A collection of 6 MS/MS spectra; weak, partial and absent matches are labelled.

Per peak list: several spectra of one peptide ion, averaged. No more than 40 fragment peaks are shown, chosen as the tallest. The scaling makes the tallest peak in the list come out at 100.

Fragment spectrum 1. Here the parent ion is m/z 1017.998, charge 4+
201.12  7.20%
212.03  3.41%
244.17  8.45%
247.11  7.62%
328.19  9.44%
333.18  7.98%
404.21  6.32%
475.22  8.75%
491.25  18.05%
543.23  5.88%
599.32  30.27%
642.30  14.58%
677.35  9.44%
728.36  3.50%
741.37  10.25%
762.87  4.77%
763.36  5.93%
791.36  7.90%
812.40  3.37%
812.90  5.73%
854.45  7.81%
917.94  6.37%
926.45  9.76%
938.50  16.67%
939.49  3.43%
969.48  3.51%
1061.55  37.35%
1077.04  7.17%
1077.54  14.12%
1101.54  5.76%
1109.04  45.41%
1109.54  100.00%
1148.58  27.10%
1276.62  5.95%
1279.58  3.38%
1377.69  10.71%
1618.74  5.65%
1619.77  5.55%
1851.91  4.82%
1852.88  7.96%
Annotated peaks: 677.35 is y6, 543.23 is b5, 642.30 is b6, 741.37 is b7, 854.45 is b8, 969.48 is b9, 1279.58 is b11, 1618.74 is b14, 1852.88 is y17-H2O, 1851.91 is y34-H2O^2+, 1619.77 is b14 13C
Rank 1: GQYGHVVIDM(+15.99)YPLEPGSNPKGYEFINDIKGGVIPGEY
Estimated probability: 60%
Next best: none

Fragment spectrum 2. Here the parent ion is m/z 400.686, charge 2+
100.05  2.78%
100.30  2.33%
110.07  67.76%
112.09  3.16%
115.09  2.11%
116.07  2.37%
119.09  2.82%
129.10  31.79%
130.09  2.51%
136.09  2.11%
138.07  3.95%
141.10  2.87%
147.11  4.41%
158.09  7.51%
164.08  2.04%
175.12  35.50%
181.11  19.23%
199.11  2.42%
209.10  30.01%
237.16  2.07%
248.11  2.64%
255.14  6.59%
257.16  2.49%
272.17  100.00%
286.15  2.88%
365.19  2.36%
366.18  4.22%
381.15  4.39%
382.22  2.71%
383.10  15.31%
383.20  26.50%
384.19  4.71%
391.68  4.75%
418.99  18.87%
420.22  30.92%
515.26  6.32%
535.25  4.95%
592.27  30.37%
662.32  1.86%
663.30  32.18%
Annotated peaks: 175.12 is y1, 420.22 is y4, 535.25 is y5, 592.27 is y6, 663.30 is y7, 209.10 is b2, 381.15 is b4, 158.09 is y1-NH3, 248.11 is b3-H2O, 181.11 is a2, 391.68 is prec-H2O^2+, 110.07 is H immonium, 112.09 is R-NH3 immonium
Rank 1: HAGN(+0.98)SGTR
Estimated probability: 99%
Next best: none
PTMs: deamidation on N4
Elemental formula: C30H49N13O13
Explained intensity: 51%

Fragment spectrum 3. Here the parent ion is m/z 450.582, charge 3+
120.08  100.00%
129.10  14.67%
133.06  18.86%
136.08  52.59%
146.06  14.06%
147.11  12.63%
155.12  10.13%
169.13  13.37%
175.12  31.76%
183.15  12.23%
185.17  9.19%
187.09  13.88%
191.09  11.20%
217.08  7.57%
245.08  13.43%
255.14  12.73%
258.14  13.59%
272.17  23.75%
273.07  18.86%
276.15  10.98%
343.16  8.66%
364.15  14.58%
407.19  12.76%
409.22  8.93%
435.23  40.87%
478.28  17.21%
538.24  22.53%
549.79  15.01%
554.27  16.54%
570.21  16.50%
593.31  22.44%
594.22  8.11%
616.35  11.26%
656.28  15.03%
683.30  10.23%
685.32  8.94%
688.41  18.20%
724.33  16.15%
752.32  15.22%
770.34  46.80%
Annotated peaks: 133.06 is y1, 409.22 is b4, 120.08 is F immonium
Rank 1: HTGLLLQHFGIN
Estimated probability: 60%
Next best: none

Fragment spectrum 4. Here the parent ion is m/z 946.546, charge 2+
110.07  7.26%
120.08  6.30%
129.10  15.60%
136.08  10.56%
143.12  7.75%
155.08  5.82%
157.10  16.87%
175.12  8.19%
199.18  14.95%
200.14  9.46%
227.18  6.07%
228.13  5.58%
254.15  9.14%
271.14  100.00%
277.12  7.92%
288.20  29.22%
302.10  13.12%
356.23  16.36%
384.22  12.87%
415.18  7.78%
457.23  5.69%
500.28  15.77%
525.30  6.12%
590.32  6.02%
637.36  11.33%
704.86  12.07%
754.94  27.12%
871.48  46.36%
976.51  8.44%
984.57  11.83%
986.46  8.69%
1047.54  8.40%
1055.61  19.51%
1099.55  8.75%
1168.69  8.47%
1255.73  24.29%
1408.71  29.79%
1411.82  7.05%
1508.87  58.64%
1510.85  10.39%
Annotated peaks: 590.32 is y5, 871.48 is y8, 984.57 is y9, 1055.61 is y10, 1168.69 is y11, 1255.73 is y12, 1411.82 is y14, 1508.87 is y15, 754.94 is y15^2+, 157.10 is b2, 271.14 is b3, 384.22 is b4, 637.36 is b7, 129.10 is a2, 356.23 is a4, 155.08 is internal PG, 200.14 is internal NL-CO, 228.13 is internal NL, 254.15 is internal PGV, 525.30 is internal PGVSIA
Rank 1: GVNLPGVSIALPALAEKDK
Estimated probability: 99%
Next best: none
PTMs: none
Elemental formula: C85H146N22O26
Explained intensity: 65%

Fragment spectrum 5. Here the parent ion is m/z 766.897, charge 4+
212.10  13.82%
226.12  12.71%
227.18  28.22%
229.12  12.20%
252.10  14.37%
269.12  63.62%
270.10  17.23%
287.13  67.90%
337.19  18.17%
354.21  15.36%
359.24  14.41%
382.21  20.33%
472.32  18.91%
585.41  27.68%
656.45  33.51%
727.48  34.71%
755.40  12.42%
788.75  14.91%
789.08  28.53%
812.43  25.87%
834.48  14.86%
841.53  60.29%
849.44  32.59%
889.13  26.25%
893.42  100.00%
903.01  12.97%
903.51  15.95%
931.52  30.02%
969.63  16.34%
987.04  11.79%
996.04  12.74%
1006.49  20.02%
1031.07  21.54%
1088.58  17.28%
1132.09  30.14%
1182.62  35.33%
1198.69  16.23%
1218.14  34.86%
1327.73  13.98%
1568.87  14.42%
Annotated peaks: 359.24 is y3, 472.32 is y4, 585.41 is y5, 656.45 is y6, 727.48 is y7, 841.53 is y8, 969.63 is y9, 1198.69 is y11, 1327.73 is y12, 1568.87 is y14, 834.48 is y15^2+, 903.01 is y16^2+, 931.52 is y17^2+, 1031.07 is y19^2+, 1088.58 is y20^2+, 1132.09 is y21^2+, 1182.62 is y22^2+, 788.75 is y22^3+, 1218.14 is y23^2+, 812.43 is y23^3+, 889.13 is y25^3+, 287.13 is b3, 987.04 is y18-NH3^2+, 269.12 is b3-H2O, 382.21 is b4-H2O, 227.18 is internal LL, 789.08 is y22^3+ 13C, 903.51 is y16^2+ 13C
Rank 1: GQTLTQ(+0.98)ATSDAQGHVQLENDKNAALLLAR
Estimated probability: 98%
Next best: none
PTMs: deamidation on Q6
Elemental formula: C128H214N40O47
Explained intensity: 73%

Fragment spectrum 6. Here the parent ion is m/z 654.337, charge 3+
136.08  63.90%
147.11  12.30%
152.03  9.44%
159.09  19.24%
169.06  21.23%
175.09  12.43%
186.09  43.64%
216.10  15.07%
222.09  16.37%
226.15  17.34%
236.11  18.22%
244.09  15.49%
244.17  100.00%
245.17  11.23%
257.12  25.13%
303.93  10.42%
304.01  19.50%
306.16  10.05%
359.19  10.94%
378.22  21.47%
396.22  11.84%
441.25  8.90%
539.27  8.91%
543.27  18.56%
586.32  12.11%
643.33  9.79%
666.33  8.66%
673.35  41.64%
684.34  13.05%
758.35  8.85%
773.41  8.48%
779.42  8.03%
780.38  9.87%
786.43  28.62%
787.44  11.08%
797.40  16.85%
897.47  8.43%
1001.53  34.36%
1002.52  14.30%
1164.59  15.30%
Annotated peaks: 147.11 is y1, 244.17 is y2, 359.19 is y3, 586.32 is y5, 673.35 is y6, 786.43 is y7, 1001.53 is y9, 1164.59 is y10, 186.09 is b2, 257.12 is b3, 441.25 is b5, 684.34 is b7, 797.40 is b8, 226.15 is y2-H2O, 897.47 is y8-NH3, 169.06 is b2-NH3, 666.33 is b7-H2O, 779.42 is b8-H2O, 780.38 is b8-NH3, 216.10 is internal SQ, 244.09 is internal DQ, 136.08 is Y immonium, 245.17 is y2 13C, 787.44 is y7 13C
Rank 1: GQAALDQLYSQLSNLDPK
Estimated probability: 99%
Next best: none
PTMs: none
Elemental formula: C85H137N23O30
Explained intensity: 72%

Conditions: The sample under study is from Escherichia coli. Note that fragmentation was by HCD.